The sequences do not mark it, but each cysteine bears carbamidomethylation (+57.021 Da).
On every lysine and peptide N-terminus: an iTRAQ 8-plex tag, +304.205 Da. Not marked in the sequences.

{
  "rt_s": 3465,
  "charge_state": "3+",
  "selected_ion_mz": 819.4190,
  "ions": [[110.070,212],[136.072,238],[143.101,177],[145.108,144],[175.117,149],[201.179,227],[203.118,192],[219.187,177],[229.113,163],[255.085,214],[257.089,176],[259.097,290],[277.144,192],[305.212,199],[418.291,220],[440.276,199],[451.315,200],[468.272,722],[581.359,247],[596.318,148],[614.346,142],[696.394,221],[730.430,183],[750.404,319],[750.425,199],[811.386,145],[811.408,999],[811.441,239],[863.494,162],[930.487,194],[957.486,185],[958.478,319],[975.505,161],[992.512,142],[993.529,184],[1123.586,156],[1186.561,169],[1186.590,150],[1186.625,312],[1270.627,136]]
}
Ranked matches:
#1 YIDDFIDFMEIHRPNIN - fairly confident, 90%
Modifications: only the fixed ones; Elemental formula: C105[13C]7H166N27[15N]O32S; Precursor error: +8.3 ppm; Intensity explained: 51%; Bond coverage: 10 of 16; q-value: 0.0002; Source protein: Glycosyltransferase (Ahy_B04g073386, A0A444ZQA9); Taxon: Arachis hypogaea
Peak annotations: 110.070 = imm H; 305.212 = tag ion; 440.276 = a1; 468.272 = b1; 581.359 = b2; 596.318 = y5-NH3; 696.394 = b3; 750.404 = y6; 811.408 = b4; 863.494 = y7; 930.487 = a5; 958.478 = b5; 975.505 = y8-NH3; 992.512 = y8; 1123.586 = y9; 1186.590 = b7; 1270.627 = y10

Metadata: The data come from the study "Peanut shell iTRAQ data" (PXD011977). This sample is of Arachis hypogaea origin. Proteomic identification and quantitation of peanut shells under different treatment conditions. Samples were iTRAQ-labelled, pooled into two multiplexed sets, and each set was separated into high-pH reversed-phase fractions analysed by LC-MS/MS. Experimental condition: run type: fraction series; material: shell; extract: high-pH reversed-phase peptide fraction; itraq channels: mixed treatment conditions. The proteins underwent trypsin digestion. Note that the instrument was TripleTOF 5600.